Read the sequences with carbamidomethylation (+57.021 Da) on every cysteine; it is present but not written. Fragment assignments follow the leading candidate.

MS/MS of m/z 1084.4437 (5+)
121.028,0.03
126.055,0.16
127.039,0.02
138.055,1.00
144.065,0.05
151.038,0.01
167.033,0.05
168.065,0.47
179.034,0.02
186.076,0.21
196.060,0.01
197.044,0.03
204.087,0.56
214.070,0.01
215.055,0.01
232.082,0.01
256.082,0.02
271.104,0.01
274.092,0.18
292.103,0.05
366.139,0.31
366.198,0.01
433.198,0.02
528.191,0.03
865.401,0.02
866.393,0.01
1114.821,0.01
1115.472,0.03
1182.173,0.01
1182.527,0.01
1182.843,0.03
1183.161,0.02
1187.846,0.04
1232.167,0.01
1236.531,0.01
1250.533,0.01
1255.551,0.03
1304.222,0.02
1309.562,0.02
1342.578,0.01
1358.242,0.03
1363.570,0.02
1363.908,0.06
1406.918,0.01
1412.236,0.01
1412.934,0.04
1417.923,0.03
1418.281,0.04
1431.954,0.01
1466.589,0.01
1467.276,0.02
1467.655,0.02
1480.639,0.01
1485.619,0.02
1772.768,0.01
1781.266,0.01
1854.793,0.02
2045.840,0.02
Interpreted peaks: no assignments
Ranking: unassigned

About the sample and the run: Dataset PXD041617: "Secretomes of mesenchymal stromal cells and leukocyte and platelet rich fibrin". Biological source: Homo sapiens. Recorded for this sample: material: L-PRF conditioned medium; extract: conditioned medium, 3 kDa ultrafiltration. Digestion was done with trypsin. MS2 spectra: HCD, acquired on LTQ Orbitrap Elite.